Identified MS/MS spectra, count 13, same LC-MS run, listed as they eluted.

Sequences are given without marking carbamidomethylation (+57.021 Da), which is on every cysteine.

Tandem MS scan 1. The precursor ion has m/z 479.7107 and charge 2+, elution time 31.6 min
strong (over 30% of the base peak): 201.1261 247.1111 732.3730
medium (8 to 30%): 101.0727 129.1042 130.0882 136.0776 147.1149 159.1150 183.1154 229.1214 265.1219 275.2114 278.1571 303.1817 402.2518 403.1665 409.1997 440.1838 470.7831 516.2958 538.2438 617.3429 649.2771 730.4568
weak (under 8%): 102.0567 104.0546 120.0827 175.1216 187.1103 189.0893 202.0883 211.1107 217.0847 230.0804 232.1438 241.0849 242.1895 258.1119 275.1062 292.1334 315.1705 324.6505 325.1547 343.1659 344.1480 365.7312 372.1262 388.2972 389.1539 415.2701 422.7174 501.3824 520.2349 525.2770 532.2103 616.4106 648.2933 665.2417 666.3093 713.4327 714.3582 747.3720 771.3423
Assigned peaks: [(102.0567, "a1"), (104.0546, "immonium M"), (130.0882, "y1-NH3"), (136.0776, "immonium Y"), (147.1149, "y1"), (265.1219, "a2"), (275.1062, "b2-H2O"), (278.1571, "y2"), (324.6505, "y5-H2O²⁺"), (403.1665, "b3-H2O"), (409.1997, "y3"), (520.2349, "y4-H2O"), (532.2103, "b4-H2O"), (538.2438, "y4"), (648.2933, "y5-H2O"), (649.2771, "y5-NH3")]
Interpretation: EYQEMMK 95%
Calculated mass: 957.3936 Da
Intensity explained: 24%
Cleavages seen: 4 of 6
Protein: Extracellular electron transfer flavoprotein PplA (pplA, A0AAW9K6Z1)
Neutral mass: 957.407 Da
Residues whose order the peaks leave open: E1-Q3

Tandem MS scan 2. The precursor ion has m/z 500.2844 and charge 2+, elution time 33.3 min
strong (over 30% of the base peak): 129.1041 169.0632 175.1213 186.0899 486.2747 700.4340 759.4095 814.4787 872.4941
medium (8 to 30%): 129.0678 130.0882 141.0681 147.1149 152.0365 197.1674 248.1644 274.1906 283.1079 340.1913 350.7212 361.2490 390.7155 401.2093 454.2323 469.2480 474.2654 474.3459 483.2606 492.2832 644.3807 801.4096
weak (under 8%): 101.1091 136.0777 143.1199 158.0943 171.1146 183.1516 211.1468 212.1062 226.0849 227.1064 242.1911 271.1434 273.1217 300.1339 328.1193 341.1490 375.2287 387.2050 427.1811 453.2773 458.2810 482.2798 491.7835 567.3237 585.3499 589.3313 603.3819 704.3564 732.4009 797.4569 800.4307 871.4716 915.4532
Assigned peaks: [(101.1091, "immonium K"), (129.1041, "y1-H2O"), (130.0882, "y1-NH3"), (147.1149, "y1"), (158.0943, "a2"), (169.0632, "b2-NH3"), (186.0899, "b2"), (248.1644, "y2"), (283.1079, "b3-NH3"), (300.1339, "b3"), (340.1913, "internal-PEL"), (341.1490, "internal-NPE"), (350.7212, "y6²⁺"), (361.2490, "y3"), (453.2773, "internal-PELL"), (603.3819, "y5"), (700.4340, "y6"), (797.4569, "y7-NH3"), (814.4787, "y7")]
Interpretation: GQNPELLTK 90%
Calculated mass: 998.5397 Da
Intensity explained: 45%
Cleavages seen: 6 of 8
Neutral mass: 998.554 Da
Residues whose order the peaks leave open: G1-Q2, E5-L6

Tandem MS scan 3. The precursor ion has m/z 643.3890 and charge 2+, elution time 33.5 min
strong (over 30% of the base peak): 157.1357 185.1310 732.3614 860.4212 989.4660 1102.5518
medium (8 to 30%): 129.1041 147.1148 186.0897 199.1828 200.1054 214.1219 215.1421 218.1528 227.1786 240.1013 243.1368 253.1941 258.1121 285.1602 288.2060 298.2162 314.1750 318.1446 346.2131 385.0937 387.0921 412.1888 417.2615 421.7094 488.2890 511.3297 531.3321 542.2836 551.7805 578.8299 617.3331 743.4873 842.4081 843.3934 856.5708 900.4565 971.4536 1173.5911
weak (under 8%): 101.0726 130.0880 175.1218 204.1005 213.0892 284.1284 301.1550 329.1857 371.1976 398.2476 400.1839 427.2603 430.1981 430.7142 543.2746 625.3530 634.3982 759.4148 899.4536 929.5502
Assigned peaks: [(101.0726, "immonium Q"), (129.1041, "y1-H2O"), (130.0880, "y1-NH3"), (147.1148, "y1"), (213.0892, "b2-H2O"), (284.1284, "b3-H2O"), (412.1888, "b4-H2O"), (430.1981, "b4"), (531.3321, "y5"), (743.4873, "y7"), (856.5708, "y8")]
Interpretation: ETAQIVLAANKK 90%
Calculated mass: 1284.7402 Da
Intensity explained: 12%
Cleavages seen: 4 of 11
Protein: Histidine phosphatase family protein (RAK27_10075, A0AAW9JU06)
Neutral mass: 1284.763 Da
Residues whose order the peaks leave open: E1-Q4, V6-L7, A8-K11
Likely also present: IALEQDEAAQAK (2+), giving b2 185.1310, y2 218.1528, b3 298.2162, y3 346.2131, b4 427.2603, y5 488.2890, y6 617.3331, y7 732.3614, y8 860.4212, y9 989.4660, y10 1102.5518, y11 1173.5911

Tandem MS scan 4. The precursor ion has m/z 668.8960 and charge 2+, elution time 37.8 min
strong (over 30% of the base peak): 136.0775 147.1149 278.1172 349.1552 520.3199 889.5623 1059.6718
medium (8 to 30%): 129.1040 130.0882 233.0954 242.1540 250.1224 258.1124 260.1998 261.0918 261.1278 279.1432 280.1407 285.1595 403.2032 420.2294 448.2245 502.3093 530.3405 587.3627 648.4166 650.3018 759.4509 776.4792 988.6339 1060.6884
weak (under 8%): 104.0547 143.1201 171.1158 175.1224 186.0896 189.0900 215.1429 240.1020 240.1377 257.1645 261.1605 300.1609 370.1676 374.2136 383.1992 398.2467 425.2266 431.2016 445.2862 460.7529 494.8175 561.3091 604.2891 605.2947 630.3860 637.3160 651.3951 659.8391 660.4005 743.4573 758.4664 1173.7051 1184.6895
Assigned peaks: [(129.1040, "y1-H2O"), (130.0882, "y1-NH3"), (136.0775, "immonium Y"), (143.1201, "internal-AV-CO"), (147.1149, "y1"), (171.1158, "internal-AV"), (186.0896, "internal-NA"), (242.1540, "internal-LQ"), (250.1224, "a2"), (257.1645, "internal-QK"), (260.1998, "y2"), (261.0918, "b2-NH3"), (261.1278, "internal-PY"), (278.1172, "b2"), (285.1595, "internal-NAV"), (349.1552, "b3"), (374.2136, "internal-PYI"), (398.2467, "internal-NAVL"), (420.2294, "a4"), (431.2016, "b4-NH3"), (445.2862, "y7²⁺"), (448.2245, "b4"), (494.8175, "y8²⁺"), (502.3093, "y4-H2O"), (520.3199, "y4"), (530.3405, "y9²⁺"), (561.3091, "b5"), (587.3627, "y10²⁺"), (648.4166, "y5"), (759.4509, "y6-NH3"), (776.4792, "y6"), (889.5623, "y7"), (988.6339, "y8"), (1059.6718, "y9"), (1173.7051, "y10")]
Interpretation: YNAVLQKPYIK 99%
Calculated mass: 1335.7551 Da
Intensity explained: 78%
Cleavages seen: 9 of 10
Protein: Peptide ABC transporter substrate-binding protein (RAK27_15790, A0AAW9JWV7)
Neutral mass: 1335.777 Da
Residues whose order the peaks leave open: P8-Y9

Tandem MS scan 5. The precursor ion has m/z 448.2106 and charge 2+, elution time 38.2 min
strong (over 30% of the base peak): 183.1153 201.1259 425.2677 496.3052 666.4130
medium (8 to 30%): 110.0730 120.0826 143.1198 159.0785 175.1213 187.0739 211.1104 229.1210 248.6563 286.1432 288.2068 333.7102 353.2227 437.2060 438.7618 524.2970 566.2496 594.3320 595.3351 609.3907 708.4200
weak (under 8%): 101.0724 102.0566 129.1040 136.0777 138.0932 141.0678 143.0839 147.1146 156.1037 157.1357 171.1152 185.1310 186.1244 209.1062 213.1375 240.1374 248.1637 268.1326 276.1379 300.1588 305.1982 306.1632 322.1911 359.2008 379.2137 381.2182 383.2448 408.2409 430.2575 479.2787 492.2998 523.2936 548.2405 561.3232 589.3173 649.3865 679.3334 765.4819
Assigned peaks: [(102.0566, "a1"), (175.1213, "y1"), (306.1632, "y2"), (437.2060, "y3"), (548.2405, "y4-H2O"), (566.2496, "y4"), (679.3334, "y5")]
Interpretation: ESLEMMR 90%
Calculated mass: 894.3939 Da
Intensity explained: 7%
Cleavages seen: 5 of 6
Protein: GNAT family N-acetyltransferase (RAK27_10150, A0AAW9JU23)
Neutral mass: 894.407 Da
Residues whose order the peaks leave open: E1-S2

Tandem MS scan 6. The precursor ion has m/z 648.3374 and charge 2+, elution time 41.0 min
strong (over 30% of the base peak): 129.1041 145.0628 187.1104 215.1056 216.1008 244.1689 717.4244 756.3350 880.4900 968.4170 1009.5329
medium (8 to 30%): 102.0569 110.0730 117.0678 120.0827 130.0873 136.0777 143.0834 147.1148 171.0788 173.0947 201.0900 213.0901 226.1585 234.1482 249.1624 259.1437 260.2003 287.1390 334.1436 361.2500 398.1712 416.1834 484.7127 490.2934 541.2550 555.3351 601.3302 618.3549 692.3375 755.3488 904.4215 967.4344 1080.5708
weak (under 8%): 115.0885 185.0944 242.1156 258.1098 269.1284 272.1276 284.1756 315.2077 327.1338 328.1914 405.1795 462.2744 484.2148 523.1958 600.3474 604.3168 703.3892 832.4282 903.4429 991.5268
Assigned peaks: [(102.0569, "immonium E"), (115.0885, "internal-AA-CO"), (117.0678, "a2"), (129.1041, "y1-H2O"), (130.0873, "y1-NH3"), (136.0777, "immonium Y"), (143.0834, "internal-AA"), (145.0628, "b2"), (147.1148, "y1"), (173.0947, "internal-AE-CO"), (201.0900, "internal-AE"), (216.1008, "b3"), (258.1098, "internal-QE"), (259.1437, "a4"), (260.2003, "y2"), (269.1284, "b4-H2O"), (272.1276, "internal-AAE"), (287.1390, "b4"), (361.2500, "y3"), (398.1712, "b5-H2O"), (416.1834, "b5"), (490.2934, "y4"), (600.3474, "y5-H2O"), (601.3302, "y5-NH3"), (618.3549, "y5"), (717.4244, "y6"), (880.4900, "y7"), (991.5268, "y8-H2O"), (1009.5329, "y8"), (1080.5708, "y9")]
Interpretation: SGAAEYVQETIK 99%
Calculated mass: 1294.6405 Da
Intensity explained: 54%
Cleavages seen: 10 of 11
Protein: Diguanylate cyclase (RAK27_11110, A0AAW9K4U4)
Neutral mass: 1294.660 Da
Residues whose order the peaks leave open: S1-G2
Likely also present: KFEQAVEAGSENVASLHK (3+), giving y2 284.1756, y5 555.3351, b5 604.3168, b6 703.3892, b7 832.4282

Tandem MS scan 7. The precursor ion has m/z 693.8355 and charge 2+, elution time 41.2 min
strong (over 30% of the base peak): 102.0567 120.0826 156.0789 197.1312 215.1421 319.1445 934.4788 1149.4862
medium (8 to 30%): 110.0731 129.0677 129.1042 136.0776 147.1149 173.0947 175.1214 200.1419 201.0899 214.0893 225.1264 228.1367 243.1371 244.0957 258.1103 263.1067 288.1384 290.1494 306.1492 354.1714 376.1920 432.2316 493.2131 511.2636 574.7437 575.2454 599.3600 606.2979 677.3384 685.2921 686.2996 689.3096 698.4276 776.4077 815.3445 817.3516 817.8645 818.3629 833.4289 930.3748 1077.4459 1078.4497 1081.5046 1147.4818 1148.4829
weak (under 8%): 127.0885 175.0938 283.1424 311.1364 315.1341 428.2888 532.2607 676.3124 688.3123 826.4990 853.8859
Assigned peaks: [(102.0567, "immonium E"), (120.0826, "immonium F"), (129.1042, "y1-H2O"), (147.1149, "y1"), (288.1384, "b3-H2O"), (306.1492, "b3"), (493.2131, "y4"), (532.2607, "y10-H2O²⁺"), (606.2979, "y5"), (677.3384, "y6"), (776.4077, "y7"), (833.4289, "y8"), (934.4788, "y9")]
Interpretation: ASFM(+15.99)TGVALGCEK 99%
Calculated mass: 1385.6319 Da
Intensity explained: 24%
Cleavages seen: 8 of 12
Neutral mass: 1385.656 Da
Residues whose order the peaks leave open: A1-F3, G10-E12

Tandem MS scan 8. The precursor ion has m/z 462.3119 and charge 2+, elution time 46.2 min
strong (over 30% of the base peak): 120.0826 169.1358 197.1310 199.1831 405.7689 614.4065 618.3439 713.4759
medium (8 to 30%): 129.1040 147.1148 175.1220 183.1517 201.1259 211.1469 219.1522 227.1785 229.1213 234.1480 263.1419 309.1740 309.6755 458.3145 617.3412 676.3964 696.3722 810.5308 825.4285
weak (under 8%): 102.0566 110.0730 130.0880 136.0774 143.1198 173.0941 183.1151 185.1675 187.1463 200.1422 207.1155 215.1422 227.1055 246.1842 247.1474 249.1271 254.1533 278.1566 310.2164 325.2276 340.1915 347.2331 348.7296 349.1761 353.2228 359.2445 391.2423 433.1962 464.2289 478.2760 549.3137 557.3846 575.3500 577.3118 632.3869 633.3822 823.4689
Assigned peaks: [(175.1220, "y1"), (183.1517, "a2"), (211.1469, "b2"), (254.1533, "internal-PVG"), (310.2164, "b3"), (348.7296, "y7-NH3²⁺"), (353.2228, "internal-PVGV"), (359.2445, "y3"), (405.7689, "y8²⁺"), (458.3145, "y4"), (557.3846, "y5"), (614.4065, "y6"), (713.4759, "y7"), (810.5308, "y8")]
Interpretation: IPVGVVAIR 99%
Calculated mass: 922.5964 Da
Intensity explained: 40%
Cleavages seen: 7 of 8
Protein: Amidohydrolase (RAK27_02395, A0AAW9K251)
Neutral mass: 922.609 Da
Residues whose order the peaks leave open: A7-I8

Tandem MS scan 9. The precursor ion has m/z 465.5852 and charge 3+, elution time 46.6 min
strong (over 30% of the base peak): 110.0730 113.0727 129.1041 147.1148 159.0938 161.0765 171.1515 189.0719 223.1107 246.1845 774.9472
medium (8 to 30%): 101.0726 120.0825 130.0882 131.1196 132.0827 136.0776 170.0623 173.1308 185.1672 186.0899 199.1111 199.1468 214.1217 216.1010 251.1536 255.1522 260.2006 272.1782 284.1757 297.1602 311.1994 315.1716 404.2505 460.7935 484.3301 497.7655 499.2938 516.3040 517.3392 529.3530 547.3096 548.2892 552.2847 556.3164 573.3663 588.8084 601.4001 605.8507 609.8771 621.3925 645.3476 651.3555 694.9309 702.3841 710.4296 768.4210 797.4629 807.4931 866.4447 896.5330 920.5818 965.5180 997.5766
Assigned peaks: [(101.0726, "immonium Q"), (110.0730, "immonium H"), (129.1041, "y1-H2O"), (130.0882, "y1-NH3"), (147.1148, "y1"), (159.0938, "immonium W"), (272.1782, "a2"), (284.1757, "y2"), (497.7655, "y8²⁺"), (548.2892, "y9²⁺"), (768.4210, "y6")]
Interpretation: WLTPEGQWIHK 99%
Calculated mass: 1393.7143 Da
Intensity explained: 22%
Cleavages seen: 5 of 10
Protein: S41 family peptidase (RAK27_17835, A0AAW9JUJ5)
Neutral mass: 1393.734 Da
Residues whose order the peaks leave open: W1-L2, P4-E5, G6-I9

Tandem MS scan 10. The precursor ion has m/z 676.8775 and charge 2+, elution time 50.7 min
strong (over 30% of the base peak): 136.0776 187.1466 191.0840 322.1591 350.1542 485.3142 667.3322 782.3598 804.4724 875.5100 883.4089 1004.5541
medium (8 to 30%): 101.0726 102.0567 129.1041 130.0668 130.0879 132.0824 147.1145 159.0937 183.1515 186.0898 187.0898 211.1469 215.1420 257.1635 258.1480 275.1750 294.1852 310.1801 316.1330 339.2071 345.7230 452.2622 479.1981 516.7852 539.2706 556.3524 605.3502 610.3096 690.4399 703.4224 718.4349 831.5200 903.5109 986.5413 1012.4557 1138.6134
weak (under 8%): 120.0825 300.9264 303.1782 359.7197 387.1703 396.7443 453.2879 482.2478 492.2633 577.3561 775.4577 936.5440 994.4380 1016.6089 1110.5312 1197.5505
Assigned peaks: [(102.0567, "immonium E"), (129.1041, "y1-H2O"), (130.0879, "y1-NH3"), (136.0776, "immonium Y"), (147.1145, "y1"), (187.1466, "a2"), (215.1420, "b2"), (310.1801, "y2"), (936.5440, "y8"), (1138.6134, "y10")]
Interpretation: TLSDGETLLIYK 90%
Calculated mass: 1351.7235 Da
Intensity explained: 20%
Cleavages seen: 4 of 11
Protein: Excisionase family DNA-binding protein (RAK27_06240, A0AAW9K4R5)
Neutral mass: 1351.740 Da
Residues whose order the peaks leave open: T1-L2, S3-D4, G5-I10

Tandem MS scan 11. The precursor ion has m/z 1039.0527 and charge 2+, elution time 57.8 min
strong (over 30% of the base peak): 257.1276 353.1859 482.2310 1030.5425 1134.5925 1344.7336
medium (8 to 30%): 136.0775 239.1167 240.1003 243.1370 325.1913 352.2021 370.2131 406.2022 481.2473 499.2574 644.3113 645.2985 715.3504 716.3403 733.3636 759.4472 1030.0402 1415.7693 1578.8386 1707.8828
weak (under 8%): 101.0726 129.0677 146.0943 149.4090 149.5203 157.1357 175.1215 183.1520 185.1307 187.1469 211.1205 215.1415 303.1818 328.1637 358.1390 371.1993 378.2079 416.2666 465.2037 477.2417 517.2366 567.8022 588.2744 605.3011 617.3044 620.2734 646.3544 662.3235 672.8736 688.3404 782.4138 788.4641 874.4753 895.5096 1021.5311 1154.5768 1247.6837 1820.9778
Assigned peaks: [(101.0726, "a1"), (136.0775, "immonium Y"), (175.1215, "y1"), (187.1469, "internal-LT-CO"), (215.1415, "internal-LT"), (239.1167, "b2-H2O"), (240.1003, "b2-NH3"), (243.1370, "internal-IE"), (257.1276, "b2"), (303.1818, "y2"), (352.2021, "b3-H2O"), (353.1859, "b3-NH3"), (370.2131, "b3"), (371.1993, "internal-QIE"), (406.2022, "internal-IEY"), (416.2666, "y3"), (477.2417, "internal-IEYA"), (481.2473, "b4-H2O"), (482.2310, "b4-NH3"), (499.2574, "b4"), (567.8022, "y9²⁺"), (644.3113, "b5-H2O"), (645.2985, "b5-NH3"), (646.3544, "y5"), (662.3235, "b5"), (672.8736, "y11²⁺"), (715.3504, "b6-H2O"), (716.3403, "b6-NH3"), (733.3636, "b6"), (759.4472, "y6"), (874.4753, "y7"), (1030.0402, "prec-H2O²⁺"), (1030.5425, "prec-NH3²⁺"), (1134.5925, "y9"), (1247.6837, "y10"), (1344.7336, "y11"), (1415.7693, "y12"), (1578.8386, "y13"), (1707.8828, "y14"), (1820.9778, "y15")]
Interpretation: QQIEYAPLPYDLTELQR 99%
Calculated mass: 2076.0528 Da
Intensity explained: 87%
Cleavages seen: 13 of 16
Protein: DNA topoisomerase (RAK27_06545, A0AAW9JPC2)
Neutral mass: 2076.091 Da
Residues whose order the peaks leave open: P9-Y10, T13-E14

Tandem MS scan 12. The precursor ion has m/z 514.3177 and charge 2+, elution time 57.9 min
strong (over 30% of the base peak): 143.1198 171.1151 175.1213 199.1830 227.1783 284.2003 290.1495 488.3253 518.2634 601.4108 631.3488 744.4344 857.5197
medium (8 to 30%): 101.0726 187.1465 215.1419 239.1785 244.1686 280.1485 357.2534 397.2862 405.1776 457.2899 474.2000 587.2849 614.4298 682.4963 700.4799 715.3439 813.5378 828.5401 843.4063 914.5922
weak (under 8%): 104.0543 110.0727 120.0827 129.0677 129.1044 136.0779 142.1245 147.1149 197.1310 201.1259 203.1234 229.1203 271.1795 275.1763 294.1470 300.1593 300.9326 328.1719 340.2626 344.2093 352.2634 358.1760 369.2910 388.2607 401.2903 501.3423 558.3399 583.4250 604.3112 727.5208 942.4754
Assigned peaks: [(143.1198, "a2"), (171.1151, "b2"), (175.1213, "y1"), (199.1830, "internal-IL-CO"), (201.1259, "internal-LD-CO"), (227.1783, "internal-IL"), (229.1203, "internal-LD"), (284.2003, "b3"), (290.1495, "y2"), (340.2626, "internal-ILL"), (369.2910, "a4"), (397.2862, "b4"), (405.1776, "y3"), (518.2634, "y4"), (631.3488, "y5"), (744.4344, "y6"), (857.5197, "y7")]
Interpretation: GILLILDDR 99%
Calculated mass: 1026.6073 Da
Intensity explained: 59%
Cleavages seen: 7 of 8
Protein: 3'-5' exonuclease DinG (dinG, A0AAW9K8G3)
Neutral mass: 1026.621 Da
Residues whose order the peaks leave open: G1-I2
Likely also present: SRDDLQQVISLLR (3+), giving y3 401.2903, b4 474.2000, y4 488.3253, b5 587.2849, y5 601.4108, y6 700.4799, b6 715.3439, y7 828.5401, b7 843.4063, b8 942.4754

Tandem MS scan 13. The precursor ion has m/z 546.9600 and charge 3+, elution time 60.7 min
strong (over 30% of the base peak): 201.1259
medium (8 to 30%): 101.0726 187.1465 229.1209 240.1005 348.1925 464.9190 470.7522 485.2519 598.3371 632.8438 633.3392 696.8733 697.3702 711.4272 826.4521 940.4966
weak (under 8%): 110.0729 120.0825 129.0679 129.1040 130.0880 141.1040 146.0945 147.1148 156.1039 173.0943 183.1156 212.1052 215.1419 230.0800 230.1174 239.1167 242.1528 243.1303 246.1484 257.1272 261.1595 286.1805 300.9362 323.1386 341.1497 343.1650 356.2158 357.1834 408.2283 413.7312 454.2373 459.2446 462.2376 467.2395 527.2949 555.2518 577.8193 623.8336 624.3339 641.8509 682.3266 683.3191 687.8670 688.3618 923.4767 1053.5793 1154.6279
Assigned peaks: [(101.0726, "immonium Q"), (110.0729, "immonium H"), (129.1040, "y1-H2O"), (130.0880, "y1-NH3"), (147.1148, "y1"), (187.1465, "internal-TI-CO"), (201.1259, "a2"), (212.1052, "internal-QT-H2O"), (215.1419, "internal-TI"), (229.1209, "b2"), (230.0800, "internal-ND"), (230.1174, "internal-QT"), (242.1528, "internal-IQ"), (243.1303, "y5²⁺"), (257.1272, "internal-QQ"), (261.1595, "y3"), (343.1650, "internal-IND"), (348.1925, "y4"), (356.2158, "y7²⁺"), (357.1834, "b3"), (413.7312, "y8²⁺"), (462.2376, "y9-NH3²⁺"), (467.2395, "y5-H2O"), (470.7522, "y9²⁺"), (485.2519, "y5"), (527.2949, "y10²⁺"), (577.8193, "y11²⁺"), (598.3371, "y6"), (632.8438, "y12-H2O²⁺"), (633.3392, "y12-NH3²⁺"), (641.8509, "y12²⁺"), (696.8733, "y13-H2O²⁺"), (697.3702, "y13-NH3²⁺"), (711.4272, "y7"), (826.4521, "y8"), (923.4767, "y9-NH3"), (940.4966, "y9"), (1053.5793, "y10"), (1154.6279, "b10")]
Interpretation: DIQQTINDLLHSGGK 99%
Calculated mass: 1637.8373 Da
Intensity explained: 78%
Cleavages seen: 12 of 14
Protein: Polyprenyl synthetase family protein (RAK27_00710, A0AAW9JWU0)
Neutral mass: 1637.858 Da
Residues whose order the peaks leave open: D1-I2

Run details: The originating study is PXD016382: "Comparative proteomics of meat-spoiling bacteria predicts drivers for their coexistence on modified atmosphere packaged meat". Recorded for this sample: material: bacterial cells; medium: meat simulation medium; time: exponential growth phase. Proteolytic enzyme: trypsin. MS/MS on Q Exactive HF-X, fragmentation by HCD.